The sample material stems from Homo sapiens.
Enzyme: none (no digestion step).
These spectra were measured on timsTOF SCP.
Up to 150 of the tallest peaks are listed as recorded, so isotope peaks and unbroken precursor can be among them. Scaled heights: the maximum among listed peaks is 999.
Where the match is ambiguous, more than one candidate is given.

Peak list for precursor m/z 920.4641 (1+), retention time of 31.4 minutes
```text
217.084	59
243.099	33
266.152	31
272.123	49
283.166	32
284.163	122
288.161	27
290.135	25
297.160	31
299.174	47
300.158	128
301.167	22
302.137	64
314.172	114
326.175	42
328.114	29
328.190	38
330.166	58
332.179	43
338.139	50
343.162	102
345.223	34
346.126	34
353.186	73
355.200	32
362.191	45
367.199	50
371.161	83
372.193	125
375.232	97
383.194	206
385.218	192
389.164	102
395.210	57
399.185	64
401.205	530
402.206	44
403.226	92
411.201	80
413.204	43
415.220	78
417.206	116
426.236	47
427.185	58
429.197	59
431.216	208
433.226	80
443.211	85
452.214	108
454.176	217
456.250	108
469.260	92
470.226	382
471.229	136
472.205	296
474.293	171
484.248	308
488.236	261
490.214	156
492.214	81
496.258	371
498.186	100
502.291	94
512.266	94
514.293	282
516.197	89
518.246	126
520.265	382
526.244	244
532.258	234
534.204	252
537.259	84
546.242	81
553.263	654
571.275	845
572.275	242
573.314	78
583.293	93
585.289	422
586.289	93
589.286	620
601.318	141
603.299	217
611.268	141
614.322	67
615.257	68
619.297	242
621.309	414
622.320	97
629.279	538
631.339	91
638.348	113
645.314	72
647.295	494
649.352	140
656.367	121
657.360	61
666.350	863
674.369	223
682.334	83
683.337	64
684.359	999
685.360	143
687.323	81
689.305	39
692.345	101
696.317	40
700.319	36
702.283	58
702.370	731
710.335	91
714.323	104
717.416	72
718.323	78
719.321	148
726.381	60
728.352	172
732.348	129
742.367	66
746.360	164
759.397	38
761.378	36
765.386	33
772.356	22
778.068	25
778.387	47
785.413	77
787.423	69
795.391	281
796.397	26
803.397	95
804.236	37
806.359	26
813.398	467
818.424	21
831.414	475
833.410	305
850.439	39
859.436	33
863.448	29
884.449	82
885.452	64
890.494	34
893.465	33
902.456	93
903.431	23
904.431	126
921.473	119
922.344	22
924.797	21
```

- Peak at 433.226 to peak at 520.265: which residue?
  The separation is 87.039, consistent with serine (S) at residue mass 87.032.

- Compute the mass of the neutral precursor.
  Neutral mass: 919.457 Da; formula: (m/z − 1.00728) × 1.

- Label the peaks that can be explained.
  y3 +LEA = 332.179, y4 +T = 433.226, y5 +S = 520.265, y6 +T = 621.309, b3 +AEV = 300.158, b4 +T = 401.205, b5 +S = 488.236, b6 +T = 589.286, b7 +L = 702.370, b8 +E = 831.414, y3-H2O = 314.172, y4-H2O = 415.220, y6-H2O = 603.299, b4-H2O = 383.194, b5-H2O = 470.226, b6-H2O = 571.275, b7-H2O = 684.359, b8-H2O = 813.398, a7 = 674.369, precursor-H2O = 902.456, precursor-NH3 = 903.431, TST-H2O internal = 272.123, VTS internal = 288.161, TST internal = 290.135, EVT internal = 330.166, TSTL internal = 403.226, EVTS internal = 417.206, STLE internal = 431.216, b3 M+1 = 301.167, b4 M+1 = 402.206, b5-H2O M+1 = 471.229, b6-H2O M+1 = 572.275, y6 M+1 = 622.320, b7-H2O M+1 = 685.360

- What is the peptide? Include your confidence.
  1. AEVTSTLEA - 99%

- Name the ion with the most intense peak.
  Ion b7-H2O is the peak at m/z 684.359: the first 7 residues (AEVTSTL), charge 1+ after loss of water.

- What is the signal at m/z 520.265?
  The peak at m/z 520.265 is assigned to y5, which represents the last 5 residues (STLEA), charge 1+.

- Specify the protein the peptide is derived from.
  HEAT repeat-containing protein 1 (HEATR1, Q9H583), residues 1719 to 1727.